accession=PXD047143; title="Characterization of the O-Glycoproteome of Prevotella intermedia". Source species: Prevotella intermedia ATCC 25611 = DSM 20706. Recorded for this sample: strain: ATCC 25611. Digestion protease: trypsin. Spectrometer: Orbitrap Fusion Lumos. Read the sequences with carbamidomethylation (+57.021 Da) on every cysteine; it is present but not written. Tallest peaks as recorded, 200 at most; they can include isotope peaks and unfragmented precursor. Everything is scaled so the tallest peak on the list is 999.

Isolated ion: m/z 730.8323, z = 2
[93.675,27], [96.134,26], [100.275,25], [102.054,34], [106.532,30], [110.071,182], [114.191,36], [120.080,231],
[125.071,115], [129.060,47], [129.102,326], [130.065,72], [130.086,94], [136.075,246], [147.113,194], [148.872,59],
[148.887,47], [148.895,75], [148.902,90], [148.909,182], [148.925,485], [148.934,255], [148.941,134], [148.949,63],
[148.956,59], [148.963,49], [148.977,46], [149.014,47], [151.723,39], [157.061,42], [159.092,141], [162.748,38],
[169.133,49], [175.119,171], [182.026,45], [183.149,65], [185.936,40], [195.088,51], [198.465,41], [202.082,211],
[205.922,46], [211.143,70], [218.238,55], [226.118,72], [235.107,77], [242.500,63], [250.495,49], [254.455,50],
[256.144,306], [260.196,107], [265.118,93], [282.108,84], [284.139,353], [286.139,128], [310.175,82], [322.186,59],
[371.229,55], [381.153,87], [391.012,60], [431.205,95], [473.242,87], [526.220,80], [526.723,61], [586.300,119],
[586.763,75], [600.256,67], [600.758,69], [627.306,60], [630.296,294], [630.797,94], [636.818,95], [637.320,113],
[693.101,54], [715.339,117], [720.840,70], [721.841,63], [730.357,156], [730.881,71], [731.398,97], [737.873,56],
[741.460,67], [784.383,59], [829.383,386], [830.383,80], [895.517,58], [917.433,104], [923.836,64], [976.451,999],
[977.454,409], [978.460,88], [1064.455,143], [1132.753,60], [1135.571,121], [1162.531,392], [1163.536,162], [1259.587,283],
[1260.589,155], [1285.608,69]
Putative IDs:
1) SNPWFNEYTFR, probability 0.99
Formula: C69H89N17O19; Calculated mass: 1459.6521 Da; Bonds covered: 8 of 10; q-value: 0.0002; Neutral mass: 1459.650 Da; Termini: one end was not made by the enzyme
What each peak is:
175.119: y1
322.186: y2
586.300: y4
715.339: y5
829.383: y6
976.451: y7
1162.531: y8
1259.587: y9
630.296: y9^2
202.082: b2
282.108: b3-NH3
431.205: internal-PWF
102.054: imm E
120.080: imm F
136.075: imm Y
159.092: imm W
630.797: y9^2 M+1
830.383: y6 M+1
977.454: y7 M+1
978.460: y7 M+2
1163.536: y8 M+1
1260.589: y9 M+1